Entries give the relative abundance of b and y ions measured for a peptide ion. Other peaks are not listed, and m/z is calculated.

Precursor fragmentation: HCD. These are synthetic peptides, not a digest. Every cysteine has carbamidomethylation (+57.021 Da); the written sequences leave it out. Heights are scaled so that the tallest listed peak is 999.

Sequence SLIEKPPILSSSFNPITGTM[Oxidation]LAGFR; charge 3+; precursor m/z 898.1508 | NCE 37
[
	175.119 = 301 "y1+"
	201.123 = 999 "b2+"
	314.207 = 353 "b3+"
	322.187 = 49 "y2+"
	379.209 = 375 "y3+"
	383.229 = 139 "b7++"
	439.771 = 65 "b8++"
	443.250 = 223 "b4+"
	450.246 = 329 "y4+"
	485.245 = 30 "y9++"
	496.313 = 59 "b9++"
	563.330 = 257 "y5+"
	571.345 = 76 "b5+"
	590.313 = 78 "y11++"
	668.398 = 135 "b6+"
	700.395 = 26 "b13++"
	710.365 = 109 "y6+"
	765.451 = 141 "b7+"
	811.413 = 163 "y7+"
	868.435 = 428 "y8+"
	878.535 = 391 "b8+"
	969.482 = 803 "y9+"
	991.619 = 219 "b9+"
	1078.651 = 46 "b10+"
	1082.566 = 135 "y10+"
	1165.683 = 32 "b11+"
	1179.619 = 418 "y11+"
	1252.715 = 58 "b12+"
	1293.662 = 126 "y12+"
	1399.783 = 33 "b13+"
	1513.826 = 82 "b14+"
]

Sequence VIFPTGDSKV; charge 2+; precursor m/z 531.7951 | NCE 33
[
	118.086 = 30 "y1+"
	213.160 = 736 "b2+"
	246.181 = 42 "y2+"
	333.213 = 146 "y3+"
	352.185 = 393 "y7++"
	360.228 = 41 "b3+"
	425.719 = 209 "y8++"
	448.240 = 34 "y4+"
	505.262 = 137 "y5+"
	606.309 = 221 "y6+"
	703.362 = 999 "y7+"
	850.430 = 747 "y8+"
	963.515 = 39 "y9+"
]

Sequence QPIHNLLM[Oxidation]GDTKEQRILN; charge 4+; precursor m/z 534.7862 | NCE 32
[
	133.061 = 369 "y1+"
	246.145 = 27 "y2+"
	352.198 = 17 "b6++"
	440.891 = 22 "y11+++"
	450.767 = 84 "y7++"
	476.262 = 25 "b4+"
	478.585 = 33 "y12+++"
	501.291 = 479 "y8++"
	515.330 = 44 "y4+"
	558.804 = 46 "y9++"
	587.315 = 535 "y10++"
	590.305 = 34 "b5+"
	599.981 = 67 "y15+++"
	643.389 = 212 "y5+"
	660.832 = 999 "y11++"
	703.389 = 22 "b6+"
	717.375 = 294 "y12++"
	772.431 = 421 "y6+"
	773.917 = 52 "y13++"
	900.526 = 65 "y7+"
	1001.574 = 49 "y8+"
	1173.622 = 39 "y10+"
]

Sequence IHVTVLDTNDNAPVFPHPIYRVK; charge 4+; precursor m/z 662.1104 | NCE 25
[
	147.113 = 11 "y1+"
	251.150 = 76 "b2+"
	350.219 = 51 "b3+"
	388.245 = 22 "y6++"
	389.727 = 12 "b7++"
	440.250 = 24 "b8++"
	451.266 = 15 "b4+"
	451.599 = 223 "y11+++"
	456.774 = 19 "y7++"
	475.278 = 15 "y12+++"
	497.272 = 14 "b9++"
	505.301 = 55 "y8++"
	550.335 = 82 "b5+"
	554.785 = 59 "b10++"
	578.835 = 80 "y9++"
	611.807 = 49 "b11++"
	623.332 = 21 "y16+++"
	624.320 = 8 "b17+++"
	628.369 = 62 "y10++"
	647.325 = 132 "b12++"
	663.419 = 92 "b6+"
	676.896 = 999 "y11++"
	712.414 = 180 "y12++"
	769.436 = 162 "y13++"
	775.482 = 40 "y6+"
	778.446 = 124 "b7+"
	818.920 = 33 "b15++"
	826.949 = 135 "y14++"
	867.446 = 8 "b16++"
	879.493 = 53 "b8+"
	883.970 = 46 "y15++"
	934.494 = 15 "y16++"
	984.502 = 11 "b18++"
	992.008 = 22 "y17++"
	993.536 = 17 "b9+"
	1009.594 = 43 "y8+"
	1108.563 = 22 "b10+"
	1156.663 = 7 "y9+"
	1222.606 = 7 "b11+"
	1293.643 = 32 "b12+"
]

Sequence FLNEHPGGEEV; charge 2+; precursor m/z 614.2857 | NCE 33
[
	118.086 = 285 "y1+"
	261.160 = 263 "b2+"
	375.203 = 85 "b3+"
	587.267 = 999 "y6+"
	641.304 = 358 "b5+"
	724.326 = 163 "y7+"
	967.412 = 840 "y9+"
	981.442 = 280 "b9+"
	1080.496 = 190 "y10+"
	1110.485 = 173 "b10+"
]

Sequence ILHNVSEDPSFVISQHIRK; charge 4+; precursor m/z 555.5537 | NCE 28
[
	147.113 = 53 "y1+"
	185.124 = 17 "y4+++"
	227.175 = 29 "b2+"
	289.176 = 18 "b5++"
	303.214 = 25 "y2+"
	332.692 = 60 "b6++"
	364.234 = 76 "b3+"
	384.727 = 52 "y6++"
	397.214 = 44 "b7++"
	416.298 = 46 "y3+"
	437.923 = 820 "y11+++"
	441.269 = 129 "y7++"
	454.727 = 196 "b8++"
	476.265 = 62 "y12+++"
	478.277 = 87 "b4+"
	490.804 = 208 "y8++"
	503.254 = 24 "b9++"
	553.357 = 48 "y4+"
	564.338 = 341 "y9++"
	577.346 = 224 "b5+"
	581.313 = 26 "y15+++"
	607.854 = 464 "y10++"
	656.380 = 999 "y11++"
	664.378 = 128 "b6+"
	665.013 = 61 "y17+++"
	669.838 = 19 "b12++"
	702.708 = 39 "y18+++"
	713.894 = 208 "y12++"
	768.448 = 125 "y6+"
	769.896 = 56 "b14++"
	778.415 = 98 "y13++"
	793.420 = 80 "b7+"
	821.931 = 47 "y14++"
	881.532 = 87 "y7+"
	908.447 = 305 "b8+"
	980.600 = 42 "y8+"
]

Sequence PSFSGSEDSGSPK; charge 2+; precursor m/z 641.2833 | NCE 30
[
	147.113 = 189 "y1+"
	185.092 = 896 "b2+"
	244.166 = 518 "y2+"
	332.160 = 212 "b3+"
	388.219 = 57 "y4+"
	419.193 = 170 "b4+"
	475.251 = 323 "y5+"
	549.241 = 99 "y11++"
	563.246 = 77 "b6+"
	590.278 = 132 "y6+"
	719.321 = 124 "y7+"
	806.353 = 221 "y8+"
	863.374 = 615 "y9+"
	950.406 = 999 "y10+"
	1097.475 = 768 "y11+"
	1184.507 = 670 "y12+"
]

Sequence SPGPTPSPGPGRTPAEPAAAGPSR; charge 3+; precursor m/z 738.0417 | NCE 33
[
	175.119 = 83 "y1+"
	185.092 = 206 "b2+"
	242.114 = 88 "b3+"
	339.166 = 34 "b4+"
	359.204 = 15 "y3+"
	363.698 = 75 "y8++"
	416.225 = 55 "y4+"
	440.214 = 76 "b5+"
	487.262 = 63 "y5+"
	512.265 = 11 "y11++"
	537.267 = 17 "b6+"
	544.778 = 12 "b12++"
	558.299 = 43 "y6+"
	562.788 = 12 "y12++"
	624.299 = 40 "b7+"
	629.337 = 27 "y7+"
	717.876 = 72 "y15++"
	726.389 = 334 "y8+"
	743.868 = 33 "b16++"
	746.387 = 75 "y16++"
	794.913 = 488 "y17++"
	838.429 = 138 "y18++"
	855.432 = 25 "y9+"
	863.431 = 38 "b19++"
	886.956 = 999 "y19++"
	926.469 = 17 "y10+"
	937.479 = 110 "y20++"
	986.006 = 149 "y21++"
	1014.516 = 398 "y22++"
	1023.522 = 67 "y11+"
	1124.569 = 23 "y12+"
]

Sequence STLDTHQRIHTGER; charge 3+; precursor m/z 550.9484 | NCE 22
[
	175.119 = 83 "y1+"
	189.087 = 263 "b2+"
	417.198 = 118 "b4+"
	434.741 = 131 "y7++"
	462.231 = 123 "y4+"
	470.236 = 134 "b8++"
	498.770 = 251 "y8++"
	526.778 = 106 "b9++"
	567.300 = 202 "y9++"
	595.307 = 110 "b10++"
	599.290 = 176 "y5+"
	617.824 = 400 "y10++"
	645.831 = 108 "b11++"
	675.337 = 967 "y11++"
	731.879 = 999 "y12++"
	738.863 = 165 "b13++"
]

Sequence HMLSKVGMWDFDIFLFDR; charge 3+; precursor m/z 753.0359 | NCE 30
[
	175.119 = 434 "y1+"
	269.107 = 999 "b2+"
	290.146 = 53 "y2+"
	382.191 = 79 "b3+"
	437.214 = 338 "y3+"
	535.767 = 73 "b9++"
	550.298 = 428 "y4+"
	593.281 = 285 "b10++"
	597.318 = 379 "b5+"
	697.367 = 967 "y5+"
	724.328 = 470 "b12++"
	780.871 = 81 "b13++"
	781.361 = 108 "y12++"
	810.451 = 584 "y6+"
	925.478 = 599 "y7+"
	938.459 = 189 "y15++"
	1072.546 = 649 "y8+"
	1187.573 = 674 "y9+"
	1373.652 = 363 "y10+"
	1660.783 = 75 "y13+"
]

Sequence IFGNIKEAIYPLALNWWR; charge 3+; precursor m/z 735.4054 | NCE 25
[
	175.119 = 82 "y1+"
	261.160 = 73 "b2+"
	361.198 = 78 "y2+"
	432.224 = 47 "b4+"
	528.293 = 999 "y8++"
	545.308 = 64 "b5+"
	547.278 = 82 "y3+"
	575.319 = 53 "b10++"
	609.825 = 227 "y9++"
	623.845 = 130 "b11++"
	661.320 = 240 "y4+"
	715.906 = 96 "b13++"
	774.405 = 289 "y5+"
	802.446 = 56 "b7+"
	845.442 = 458 "y6+"
	873.483 = 159 "b8+"
	958.526 = 170 "y7+"
	972.528 = 107 "y16++"
	986.567 = 419 "b9+"
	1055.578 = 594 "y8+"
	1149.630 = 428 "b10+"
]

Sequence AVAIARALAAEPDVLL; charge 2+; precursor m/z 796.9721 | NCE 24
[
	132.102 = 13 "y1+"
	171.113 = 61 "b2+"
	242.150 = 79 "b3+"
	245.186 = 478 "y2+"
	344.254 = 39 "y3+"
	355.234 = 44 "b4+"
	383.750 = 4 "b8++"
	419.269 = 17 "b9++"
	454.787 = 35 "b10++"
	459.281 = 4 "y4+"
	519.309 = 206 "b11++"
	556.334 = 831 "y5+"
	567.835 = 18 "b12++"
	582.372 = 46 "b6+"
	625.349 = 264 "b13++"
	653.409 = 40 "b7+"
	674.883 = 465 "b14++"
	676.401 = 4 "y13++"
	685.377 = 155 "y6+"
	731.425 = 129 "b15++"
	756.414 = 49 "y7+"
	766.493 = 346 "b8+"
	827.451 = 52 "y8+"
	837.531 = 283 "b9+"
	908.568 = 408 "b10+"
	940.535 = 6 "y9+"
	1011.572 = 4 "y10+"
	1037.610 = 999 "b11+"
	1167.673 = 9 "y11+"
	1238.710 = 17 "y12+"
	1249.690 = 155 "b13+"
	1348.758 = 246 "b14+"
	1351.794 = 6 "y13+"
	1422.832 = 8 "y14+"
	1461.842 = 7 "b15+"
]

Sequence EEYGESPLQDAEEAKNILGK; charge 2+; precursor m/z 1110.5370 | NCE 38
[
	147.113 = 227 "y1+"
	204.134 = 884 "y2+"
	259.092 = 999 "b2+"
	317.218 = 716 "y3+"
	422.156 = 37 "b3+"
	430.302 = 253 "y4+"
	479.177 = 140 "b4+"
	544.345 = 505 "y5+"
	608.220 = 49 "b5+"
	672.440 = 398 "y6+"
	714.888 = 42 "y13++"
	743.477 = 400 "y7+"
	763.415 = 232 "y14++"
	792.305 = 32 "b7+"
	806.931 = 82 "y15++"
	872.520 = 235 "y8+"
	981.494 = 122 "y18++"
	1001.563 = 194 "y9+"
	1072.600 = 303 "y10+"
	1187.627 = 343 "y11+"
	1315.685 = 140 "y12+"
	1428.769 = 51 "y13+"
	1525.822 = 232 "y14+"
	1612.854 = 30 "y15+"
]